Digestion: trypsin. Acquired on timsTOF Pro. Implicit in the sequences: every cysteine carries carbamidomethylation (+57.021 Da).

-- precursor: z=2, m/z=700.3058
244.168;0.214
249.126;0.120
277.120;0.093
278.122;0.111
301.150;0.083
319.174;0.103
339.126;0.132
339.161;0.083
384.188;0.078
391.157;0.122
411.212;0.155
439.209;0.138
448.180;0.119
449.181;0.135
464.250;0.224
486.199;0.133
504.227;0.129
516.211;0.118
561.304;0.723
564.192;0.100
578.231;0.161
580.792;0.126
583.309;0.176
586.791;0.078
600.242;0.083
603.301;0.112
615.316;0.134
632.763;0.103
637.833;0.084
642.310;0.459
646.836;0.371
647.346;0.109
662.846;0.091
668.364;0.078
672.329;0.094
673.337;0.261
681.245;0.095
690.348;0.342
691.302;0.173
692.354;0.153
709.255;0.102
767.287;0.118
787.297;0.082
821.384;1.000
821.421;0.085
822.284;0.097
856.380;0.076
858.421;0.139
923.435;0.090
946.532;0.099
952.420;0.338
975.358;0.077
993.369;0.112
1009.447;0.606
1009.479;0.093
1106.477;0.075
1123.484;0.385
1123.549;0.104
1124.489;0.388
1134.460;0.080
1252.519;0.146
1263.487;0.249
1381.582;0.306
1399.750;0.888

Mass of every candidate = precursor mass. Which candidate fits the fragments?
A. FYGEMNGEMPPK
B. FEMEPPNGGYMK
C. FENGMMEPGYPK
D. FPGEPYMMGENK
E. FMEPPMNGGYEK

Choose C, FENGMMEPGYPK. The number of matched b and y ions is 2 for A, 3 for B, 13 for C, 2 for D and 1 for E.

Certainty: 99%
Assigned peaks: 244.168 (y(2)), 249.126 (a(2)), 277.120 (b(2)), 391.157 (b(3)), 448.180 (b(4)), 464.250 (y(4)), 561.304 (y(5)), 672.329 (y(6)-H2O), 690.348 (y(6)), 691.302 (parent-H2O++), 821.384 (y(7)), 822.284 (b(7)-NH3), 952.420 (y(8)), 975.358 (b(9)-H2O), 993.369 (b(9)), 1009.447 (y(9)), 1106.477 (y(10)-NH3), 1123.484 (y(10)), 1124.489 (y(10) M+1), 1252.519 (y(11))